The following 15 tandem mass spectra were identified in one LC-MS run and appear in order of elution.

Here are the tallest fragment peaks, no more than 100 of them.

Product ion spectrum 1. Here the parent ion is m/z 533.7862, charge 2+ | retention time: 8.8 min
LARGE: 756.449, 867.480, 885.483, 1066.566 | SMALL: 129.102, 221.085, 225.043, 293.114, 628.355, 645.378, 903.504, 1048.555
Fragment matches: b6 = 628.355; b7 +K = 756.449; b8 +E = 885.483; y2-H2O = 293.114; b8-H2O = 867.480; parent = 1066.566
Sequences that fit:
  RQKGTGKEY, 0.90
PTMs: none
Theoretical neutral mass: 1065.5567 Da
Precursor error: +1.1 ppm
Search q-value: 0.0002
Source protein: Death-associated protein kinase 3 (DAPK3, O43293)
Residues: 31-39
Neutral mass: 1065.558 Da

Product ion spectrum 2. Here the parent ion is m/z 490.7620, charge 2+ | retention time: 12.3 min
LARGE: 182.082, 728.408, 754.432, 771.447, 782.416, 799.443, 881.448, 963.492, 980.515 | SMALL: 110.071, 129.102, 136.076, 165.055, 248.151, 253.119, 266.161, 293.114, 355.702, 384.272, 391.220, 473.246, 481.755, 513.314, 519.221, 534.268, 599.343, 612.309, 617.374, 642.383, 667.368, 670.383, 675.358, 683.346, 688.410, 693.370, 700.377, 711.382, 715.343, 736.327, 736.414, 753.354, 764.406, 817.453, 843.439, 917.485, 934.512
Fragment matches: y1 +Y = 182.082; y2 +A = 253.119; y6 = 753.354; y7 +K = 881.448; b3 +VKR = 384.272; b4 +E = 513.314; b6 +SQ = 728.408; b7 +A = 799.443; y6-NH3 = 736.327; b6-NH3 = 711.382; b6-H2O 2+ = 355.702; b7-NH3 = 782.416; b7-H2O 2+ = 391.220; a7 = 771.447; parent-H2O 2+ = 481.755; parent = 980.515; Y immonium = 136.076
Sequences that fit:
  VKRESQAY, 0.99
PTMs: none
Theoretical neutral mass: 979.5087 Da
Precursor error: +0.8 ppm
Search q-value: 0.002
Source protein: Secernin-2 (SCRN2, Q96FV2)
Residues: 417-424
Neutral mass: 979.509 Da
Looks chimeric with: HKPVHAEY (2+), giving b2 = 266.161; y4 = 519.221; b5 = 599.343; b6 = 670.383; y6 = 715.343; y7 = 843.439

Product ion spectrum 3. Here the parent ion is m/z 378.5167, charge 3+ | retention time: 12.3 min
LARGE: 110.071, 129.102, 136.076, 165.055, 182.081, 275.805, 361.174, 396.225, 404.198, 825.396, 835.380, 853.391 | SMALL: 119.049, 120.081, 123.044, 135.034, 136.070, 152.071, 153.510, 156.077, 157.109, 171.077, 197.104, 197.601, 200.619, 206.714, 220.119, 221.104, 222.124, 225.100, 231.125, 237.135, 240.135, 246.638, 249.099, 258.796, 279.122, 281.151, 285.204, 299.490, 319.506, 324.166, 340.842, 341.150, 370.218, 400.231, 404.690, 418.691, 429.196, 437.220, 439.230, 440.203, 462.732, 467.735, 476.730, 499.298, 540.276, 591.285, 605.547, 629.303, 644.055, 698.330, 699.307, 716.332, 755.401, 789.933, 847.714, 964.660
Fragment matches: y1 +Y = 182.081; y2 +V = 281.151; b2 +RK = 285.204; b3 +D = 400.231; b3 2+ = 200.619; b5 +ND = 629.303; b6 +S = 716.332; b7 +H = 853.391; b8 2+ +V = 476.730; b6-NH3 = 699.307; b7-H2O = 835.380; b7-NH3 2+ = 418.691; a7 = 825.396; int(SHV) = 324.166; H immonium = 110.071; Y immonium = 136.076
Sequences that fit:
  RKDNDSHVY, 0.99
PTMs: none
Theoretical neutral mass: 1132.5261 Da
Precursor error: +1.9 ppm
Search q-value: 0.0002
Source protein: CUB domain-containing protein 1 (CDCP1, Q9H5V8)
Residues: 726-734
Neutral mass: 1132.528 Da

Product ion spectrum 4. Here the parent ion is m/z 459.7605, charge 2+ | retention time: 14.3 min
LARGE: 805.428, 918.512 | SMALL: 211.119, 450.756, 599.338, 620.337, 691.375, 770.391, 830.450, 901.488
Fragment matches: y6 = 620.337; y7 +A = 691.375; b6 = 599.338; y8-NH3 = 830.450; b2-NH3 = 211.119; b8-NH3 = 770.391; parent-H2O 2+ = 450.756; parent = 918.512
Sequences that fit:
  ARAGSRTSL, 0.90
PTMs: none
Theoretical neutral mass: 917.5043 Da
Precursor error: +2.4 ppm
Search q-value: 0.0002
Source protein: AF4/FMR2 family member 1 (AFF1, P51825)
Residues: 613-621
Neutral mass: 917.506 Da

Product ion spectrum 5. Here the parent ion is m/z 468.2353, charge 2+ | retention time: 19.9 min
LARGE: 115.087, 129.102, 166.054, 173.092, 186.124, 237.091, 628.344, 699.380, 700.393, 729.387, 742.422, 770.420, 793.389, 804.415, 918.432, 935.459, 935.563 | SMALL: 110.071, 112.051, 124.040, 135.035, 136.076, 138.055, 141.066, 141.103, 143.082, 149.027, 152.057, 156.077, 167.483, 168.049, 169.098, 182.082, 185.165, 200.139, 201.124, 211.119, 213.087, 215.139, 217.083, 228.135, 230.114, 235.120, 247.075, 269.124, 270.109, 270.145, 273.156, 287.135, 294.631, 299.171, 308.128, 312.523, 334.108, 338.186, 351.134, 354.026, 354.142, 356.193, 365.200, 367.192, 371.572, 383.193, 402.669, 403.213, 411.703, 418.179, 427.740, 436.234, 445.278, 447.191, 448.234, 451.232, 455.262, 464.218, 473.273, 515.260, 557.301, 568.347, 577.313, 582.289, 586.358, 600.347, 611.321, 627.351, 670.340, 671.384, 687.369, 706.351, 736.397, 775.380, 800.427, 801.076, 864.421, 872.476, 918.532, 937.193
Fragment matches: y1 +M(ox) = 166.054; y2 +A = 237.091; y3 +A = 308.128; y5 +RL = 577.313; y6 +E = 706.351; y7 +S = 793.389; y8 +A = 864.421; b2 +AA = 143.082; b3 +S = 230.114; b5 +ER = 515.260; b6 +L = 628.344; b7 +A = 699.380; b8 +A = 770.420; y2-CH4SO = 173.092; y7-CH4SO = 729.387; y7-H2O = 775.380; y8-CH4SO = 800.427; b6-NH3 = 611.321; a2 = 115.087; a6 = 600.347; a7 = 671.384; a8 = 742.422; parent-CH4SO 2+ = 436.234; parent = 935.459
Sequences that fit:
  AASERLAAM(ox), 0.99
PTMs: oxidation on M9
Theoretical neutral mass: 934.4542 Da
Precursor error: +2.0 ppm
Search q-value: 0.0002
Source protein: Nuclear receptor-interacting protein 1 (NRIP1, P48552)
Residues: 293-301
Neutral mass: 934.456 Da
Looks chimeric with: GKSTVINAM(ox) (2+), giving b2 = 186.124; b3 = 273.156; y3 = 351.134; y4 = 464.218; b5 = 473.273; b6 = 586.358

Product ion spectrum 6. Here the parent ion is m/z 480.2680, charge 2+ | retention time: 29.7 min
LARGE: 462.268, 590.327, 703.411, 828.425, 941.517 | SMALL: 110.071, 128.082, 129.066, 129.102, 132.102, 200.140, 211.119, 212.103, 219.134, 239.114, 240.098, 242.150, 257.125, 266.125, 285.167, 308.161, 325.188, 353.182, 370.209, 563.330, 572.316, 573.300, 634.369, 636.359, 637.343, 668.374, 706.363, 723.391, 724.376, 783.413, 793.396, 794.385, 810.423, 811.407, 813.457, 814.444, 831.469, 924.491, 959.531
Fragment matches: y1 +L = 132.102; y2 +S = 219.134; y4 +RS = 462.268; y5 +Q = 590.327; y6 +I = 703.411; y7 +Q = 831.469; b2 +QQ = 257.125; b3 +I = 370.209; y5-H2O = 572.316; y5-NH3 = 573.300; y7-H2O = 813.457; y7-NH3 = 814.444; b2-H2O = 239.114; b2-NH3 = 240.098; b3-NH3 = 353.182; b5-H2O = 636.359; b5-NH3 = 637.343; b6-H2O = 723.391; b6-NH3 = 724.376; b7-H2O = 810.423; b7-NH3 = 811.407; parent = 959.531; int(QI) = 242.150; int(QR) = 285.167
Sequences that fit:
  QQIQRSSL, 0.99
PTMs: none
Theoretical neutral mass: 958.5196 Da
Precursor error: +1.9 ppm
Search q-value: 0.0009
Source protein: RING finger protein 145 (RNF145, Q96MT1)
Residues: 36-43
Neutral mass: 958.521 Da

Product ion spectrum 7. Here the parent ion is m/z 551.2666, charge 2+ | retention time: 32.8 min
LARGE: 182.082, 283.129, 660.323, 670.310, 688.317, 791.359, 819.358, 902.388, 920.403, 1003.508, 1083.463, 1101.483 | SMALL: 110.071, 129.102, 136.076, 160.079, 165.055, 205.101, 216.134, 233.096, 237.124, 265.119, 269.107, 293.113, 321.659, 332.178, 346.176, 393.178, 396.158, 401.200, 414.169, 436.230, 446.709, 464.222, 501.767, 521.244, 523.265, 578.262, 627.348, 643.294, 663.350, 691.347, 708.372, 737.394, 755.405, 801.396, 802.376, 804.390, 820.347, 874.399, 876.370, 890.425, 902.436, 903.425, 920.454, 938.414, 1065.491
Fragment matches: y1 +Y = 182.082; y2 +T = 283.129; b2 +SK = 216.134; b4 +M(ox)T = 464.222; b5 +G = 521.244; b6 +G = 578.262; b7 +L = 691.347; b7 2+ = 346.176; b9 +QT = 920.454; y2-H2O = 265.119; y3-H2O = 393.178; b7-CH4SO = 627.348; b8-CH4SO = 755.405; b8-H2O = 801.396; b8-NH3 = 802.376; b8-H2O 2+ = 401.200; b9-H2O = 902.436; b9-NH3 = 903.425; a7 = 663.350; Y immonium = 136.076
Sequences that fit:
  SKM(ox)TGGLQTY, 0.90
PTMs: oxidation on M3
Theoretical neutral mass: 1100.5172 Da
Precursor error: +1.3 ppm
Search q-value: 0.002
Source protein: Calcium-activated chloride channel regulator 1 (CLCA1, A8K7I4)
Residues: 449-458
Neutral mass: 1100.519 Da

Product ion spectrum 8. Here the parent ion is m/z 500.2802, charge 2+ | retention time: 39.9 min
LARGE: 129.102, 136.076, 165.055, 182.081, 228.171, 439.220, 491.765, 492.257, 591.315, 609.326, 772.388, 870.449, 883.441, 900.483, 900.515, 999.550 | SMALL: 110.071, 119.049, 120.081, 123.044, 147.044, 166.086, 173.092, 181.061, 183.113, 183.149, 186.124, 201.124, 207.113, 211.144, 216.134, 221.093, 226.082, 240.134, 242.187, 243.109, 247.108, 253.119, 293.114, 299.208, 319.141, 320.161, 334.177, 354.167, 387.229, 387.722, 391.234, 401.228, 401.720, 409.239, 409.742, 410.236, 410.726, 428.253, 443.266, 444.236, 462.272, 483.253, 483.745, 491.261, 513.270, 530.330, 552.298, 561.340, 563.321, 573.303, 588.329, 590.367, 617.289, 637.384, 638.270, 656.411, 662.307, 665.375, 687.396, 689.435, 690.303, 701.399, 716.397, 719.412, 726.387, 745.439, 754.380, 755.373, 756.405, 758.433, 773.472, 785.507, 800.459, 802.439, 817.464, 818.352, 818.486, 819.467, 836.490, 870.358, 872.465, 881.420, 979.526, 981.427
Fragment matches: y1 +Y = 182.081; y3 +KE = 439.220; y4 +I = 552.298; y5 +G = 609.326; y6 +Y = 772.388; y7 +K = 900.483; b2 +VK = 228.171; b3 +Y = 391.234; b5 +GI = 561.340; b6 +K = 689.435; b7 2+ +E = 409.742; y2-H2O = 293.114; y5-H2O = 591.315; y6-H2O = 754.380; b2-NH3 = 211.144; b7-NH3 2+ = 401.228; parent-NH3 2+ = 491.765; parent = 999.550; int(GIK) = 299.208; int(YGI) = 334.177; int(GIKE) = 428.253; int(KYGI) = 462.272; Y immonium = 136.076
Sequences that fit:
  VKYGIKEY, 0.99
PTMs: none
Theoretical neutral mass: 998.5437 Da
Precursor error: +2.2 ppm
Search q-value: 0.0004
Source protein: Glycerol-3-phosphate dehydrogenase, mitochondrial (GPD2, P43304)
Residues: 537-544
Neutral mass: 998.546 Da

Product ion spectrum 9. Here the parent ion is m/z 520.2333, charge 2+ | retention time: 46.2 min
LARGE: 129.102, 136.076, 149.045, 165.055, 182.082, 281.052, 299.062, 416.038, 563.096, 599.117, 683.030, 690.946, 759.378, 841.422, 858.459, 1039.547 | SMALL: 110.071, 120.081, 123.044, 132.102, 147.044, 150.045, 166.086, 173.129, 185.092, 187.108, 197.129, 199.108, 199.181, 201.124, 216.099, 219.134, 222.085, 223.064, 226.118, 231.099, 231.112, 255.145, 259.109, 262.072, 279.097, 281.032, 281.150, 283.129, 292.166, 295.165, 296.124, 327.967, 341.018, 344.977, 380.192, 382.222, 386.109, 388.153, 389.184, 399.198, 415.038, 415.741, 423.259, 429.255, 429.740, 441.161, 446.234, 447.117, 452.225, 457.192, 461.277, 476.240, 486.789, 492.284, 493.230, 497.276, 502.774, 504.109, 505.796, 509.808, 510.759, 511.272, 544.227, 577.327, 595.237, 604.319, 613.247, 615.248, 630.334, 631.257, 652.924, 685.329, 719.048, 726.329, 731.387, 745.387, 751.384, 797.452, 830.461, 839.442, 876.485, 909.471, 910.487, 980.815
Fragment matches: y1 +Y = 182.082; y2 +N = 296.124; b2 +PT = 199.108; b4 +EE = 457.192; b5 +S = 544.227; b6 +S = 631.257; y2-NH3 = 279.097; b6-H2O = 613.247; b7-H2O = 726.329; Y immonium = 136.076
Sequences that fit:
  PTEESSINY, 0.90
PTMs: none
Theoretical neutral mass: 1038.4506 Da
Precursor error: +1.4 ppm
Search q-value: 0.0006
Neutral mass: 1038.452 Da

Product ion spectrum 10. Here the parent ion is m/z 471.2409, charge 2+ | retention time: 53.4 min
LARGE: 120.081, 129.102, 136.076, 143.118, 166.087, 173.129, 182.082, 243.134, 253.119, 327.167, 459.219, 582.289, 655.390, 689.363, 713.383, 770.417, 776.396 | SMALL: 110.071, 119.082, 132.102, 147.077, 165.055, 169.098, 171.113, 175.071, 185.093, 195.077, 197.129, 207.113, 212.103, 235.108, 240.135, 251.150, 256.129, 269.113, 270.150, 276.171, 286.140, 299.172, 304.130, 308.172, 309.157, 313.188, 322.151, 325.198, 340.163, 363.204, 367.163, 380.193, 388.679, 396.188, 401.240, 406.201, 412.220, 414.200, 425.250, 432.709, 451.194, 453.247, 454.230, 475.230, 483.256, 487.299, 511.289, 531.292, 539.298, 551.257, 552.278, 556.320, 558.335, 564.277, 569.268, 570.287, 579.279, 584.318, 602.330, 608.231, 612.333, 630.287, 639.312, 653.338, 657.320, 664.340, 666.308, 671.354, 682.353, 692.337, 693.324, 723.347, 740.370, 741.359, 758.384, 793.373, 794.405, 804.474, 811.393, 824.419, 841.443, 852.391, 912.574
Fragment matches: y1 +F = 166.087; y2 +S = 253.119; y6 = 579.279; y7 +S = 666.308; y8 +K = 794.405; b2 +FK = 276.171; b3 +S = 363.204; b5 +PA = 531.292; b6 +A = 602.330; b7 +S = 689.363; b8 +S = 776.396; y2-H2O = 235.108; b6-H2O = 584.318; b7-H2O = 671.354; b8-H2O = 758.384; int(PAA) = 240.135; int(SPA) = 256.129; int(KSP) = 313.188; int(SPAA) = 327.167; int(PAASS) = 414.200; F immonium = 120.081
Sequences that fit:
  FKSPAASSF, 0.99
PTMs: none
Theoretical neutral mass: 940.4654 Da
Precursor error: +1.9 ppm
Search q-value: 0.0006
Source protein: Nucleoporin NUP42 (NUP42, O15504)
Residues: 303-311
Neutral mass: 940.467 Da

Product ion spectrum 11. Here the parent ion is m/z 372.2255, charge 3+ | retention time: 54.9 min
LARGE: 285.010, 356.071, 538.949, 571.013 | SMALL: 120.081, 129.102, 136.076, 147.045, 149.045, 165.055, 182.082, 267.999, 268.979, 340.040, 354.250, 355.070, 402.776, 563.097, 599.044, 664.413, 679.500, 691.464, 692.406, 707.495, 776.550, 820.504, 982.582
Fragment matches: y1 +Y = 182.082; b6 = 707.495; b6 2+ = 354.250; b7 2+ +P = 402.776; a6 = 679.500; Y immonium = 136.076
Sequences that fit:
  IKIRPVPEY, 0.90
PTMs: none
Theoretical neutral mass: 1113.6546 Da
Precursor error: +0.0 ppm
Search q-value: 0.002
Source protein: Alkyldihydroxyacetonephosphate synthase, peroxisomal (AGPS, O00116)
Residues: 379-387
Neutral mass: 1113.655 Da

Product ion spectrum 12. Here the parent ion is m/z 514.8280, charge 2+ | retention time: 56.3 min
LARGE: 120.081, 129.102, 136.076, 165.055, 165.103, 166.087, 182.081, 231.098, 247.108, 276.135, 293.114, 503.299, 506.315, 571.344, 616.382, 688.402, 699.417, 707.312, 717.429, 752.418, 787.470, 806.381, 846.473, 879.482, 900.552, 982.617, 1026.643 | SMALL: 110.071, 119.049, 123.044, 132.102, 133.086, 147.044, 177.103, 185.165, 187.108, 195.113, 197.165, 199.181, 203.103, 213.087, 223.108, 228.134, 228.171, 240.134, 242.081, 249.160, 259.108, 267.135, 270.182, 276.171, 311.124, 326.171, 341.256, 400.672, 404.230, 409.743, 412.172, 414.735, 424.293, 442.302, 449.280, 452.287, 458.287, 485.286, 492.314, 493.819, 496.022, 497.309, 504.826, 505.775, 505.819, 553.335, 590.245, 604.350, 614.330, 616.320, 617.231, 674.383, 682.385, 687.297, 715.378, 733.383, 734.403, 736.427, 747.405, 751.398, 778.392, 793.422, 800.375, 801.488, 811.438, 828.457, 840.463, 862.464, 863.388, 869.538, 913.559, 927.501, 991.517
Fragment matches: y1 +L = 132.102; y6 = 688.402; y7 +V = 787.470; y8 +L = 900.552; b3 +KLV = 341.256; b4 +T = 442.302; b5 +E = 571.344; b8 2+ +LRG = 449.280; b4-H2O = 424.293; b5-H2O = 553.335; parent-H2O 2+ = 505.819; parent-NH3 2+ = 506.315
Sequences that fit:
  KLVTELRGL, 0.90
PTMs: none
Theoretical neutral mass: 1027.6390 Da
Precursor error: +2.4 ppm
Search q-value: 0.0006
Source protein: Apolipoprotein B-100 (APOB, P04114)
Residues: 350-358
Neutral mass: 1027.641 Da
Looks chimeric with: FQKVITEY (2+), giving y1 = 182.081; b2 = 276.135; y2 = 311.124; b3 = 404.230; y3 = 412.172; b4 = 503.299; b5 = 616.382; b6 = 717.429; y6 = 752.418; b7 = 846.473

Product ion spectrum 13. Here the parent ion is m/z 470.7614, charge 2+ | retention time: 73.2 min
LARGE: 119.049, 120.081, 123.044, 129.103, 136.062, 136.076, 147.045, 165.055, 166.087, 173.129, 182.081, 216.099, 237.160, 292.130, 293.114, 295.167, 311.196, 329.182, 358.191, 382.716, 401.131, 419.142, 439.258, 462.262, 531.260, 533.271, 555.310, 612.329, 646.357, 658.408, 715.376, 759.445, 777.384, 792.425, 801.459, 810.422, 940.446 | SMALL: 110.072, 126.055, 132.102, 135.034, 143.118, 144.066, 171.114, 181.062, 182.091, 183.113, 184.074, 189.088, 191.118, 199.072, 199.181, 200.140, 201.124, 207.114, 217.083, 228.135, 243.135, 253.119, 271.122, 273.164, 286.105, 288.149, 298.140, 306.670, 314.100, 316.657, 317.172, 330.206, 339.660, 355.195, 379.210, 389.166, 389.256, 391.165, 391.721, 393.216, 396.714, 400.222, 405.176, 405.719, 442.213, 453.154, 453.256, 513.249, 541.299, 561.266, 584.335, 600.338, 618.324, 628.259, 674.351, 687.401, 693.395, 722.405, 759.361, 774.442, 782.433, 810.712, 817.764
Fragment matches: y1 +Y = 182.081; y2 +L = 295.167; y4 +VF = 541.299; y5 +A = 612.329; b2 +VQ = 228.135; b3 +T = 329.182; b4 +A = 400.222; b6 +VF = 646.357; b7 +L = 759.445; a2 = 200.140; F immonium = 120.081; Y immonium = 136.076
Sequences that fit:
  VQTAVFLY, 0.90
PTMs: none
Theoretical neutral mass: 939.5066 Da
Precursor error: +1.8 ppm
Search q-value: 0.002
Source protein: Chromodomain-helicase-DNA-binding protein 4 (CHD4, Q14839)
Residues: 759-766
Neutral mass: 939.508 Da

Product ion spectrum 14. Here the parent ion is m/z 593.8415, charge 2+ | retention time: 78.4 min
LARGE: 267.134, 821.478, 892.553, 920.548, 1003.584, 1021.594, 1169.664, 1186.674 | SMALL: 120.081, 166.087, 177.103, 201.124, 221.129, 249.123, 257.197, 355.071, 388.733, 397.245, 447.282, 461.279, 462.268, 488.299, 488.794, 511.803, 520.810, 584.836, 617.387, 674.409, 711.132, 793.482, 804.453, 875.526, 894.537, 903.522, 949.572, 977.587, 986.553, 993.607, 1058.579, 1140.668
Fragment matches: y1 +F = 166.087; y2 +T = 267.134; y9 = 1058.579; b2 +KK = 257.197; b5 +RGF = 617.387; b6 +G = 674.409; b7 +F = 821.478; b8 +V = 920.548; b9 +T = 1021.594; y2-H2O = 249.123; b7-NH3 = 804.453; b8-NH3 = 903.522; b9-H2O = 1003.584; a7 = 793.482; a8 = 892.553; parent-H2O 2+ = 584.836; parent = 1186.674; int(VT) = 201.124; F immonium = 120.081
Sequences that fit:
  KKRGFGFVTF, 0.99
PTMs: none
Theoretical neutral mass: 1185.6659 Da
Precursor error: +2.2 ppm
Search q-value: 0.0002
Source protein: Heterogeneous nuclear ribonucleoproteins A2/B1 (HNRNPA2B1, P22626)
Residues: 151-160
Neutral mass: 1185.668 Da

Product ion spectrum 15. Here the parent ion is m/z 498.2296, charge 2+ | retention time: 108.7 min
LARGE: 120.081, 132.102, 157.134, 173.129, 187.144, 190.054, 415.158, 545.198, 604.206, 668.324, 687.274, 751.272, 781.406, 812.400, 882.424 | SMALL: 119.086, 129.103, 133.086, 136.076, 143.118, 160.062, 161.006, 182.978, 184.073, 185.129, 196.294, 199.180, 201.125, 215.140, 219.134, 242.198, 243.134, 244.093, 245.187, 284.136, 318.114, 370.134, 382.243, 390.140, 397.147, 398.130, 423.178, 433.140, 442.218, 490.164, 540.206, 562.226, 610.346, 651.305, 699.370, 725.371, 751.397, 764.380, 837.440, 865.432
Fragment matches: y1 +L = 132.102; y2 +L = 245.187; b1 +(ac)-M(ox) = 190.054; b2 +Q = 318.114; b3 +D = 433.140; b4 +G = 490.164; b5 +N = 604.206; b6 +F = 751.272; b5-CH4SO = 540.206; b6-CH4SO = 687.274; int(QDGN) = 415.158; F immonium = 120.081
Sequences that fit:
  (ac)-M(ox)QDGNFLL, 0.99
PTMs: acetylation on the N-terminus and oxidation on M1
Theoretical neutral mass: 994.4430 Da
Precursor error: +1.7 ppm
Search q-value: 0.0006
Source protein: Plakophilin-3 (PKP3, Q9Y446)
Residues: 1-8
Neutral mass: 994.445 Da

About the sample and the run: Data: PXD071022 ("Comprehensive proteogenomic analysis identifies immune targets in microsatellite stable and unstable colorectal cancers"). Taxon: Homo sapiens. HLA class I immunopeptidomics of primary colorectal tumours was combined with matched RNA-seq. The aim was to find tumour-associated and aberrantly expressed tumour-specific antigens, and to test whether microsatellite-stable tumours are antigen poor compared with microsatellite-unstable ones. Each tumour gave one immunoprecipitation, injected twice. The sample: material: primary tumor tissue (colon); clinical group: colorectal adenocarcinoma; extract: HLA class I peptides (W6/32 immunoprecipitation). Enzyme: none (no digestion step). These spectra were measured on Orbitrap Ascend.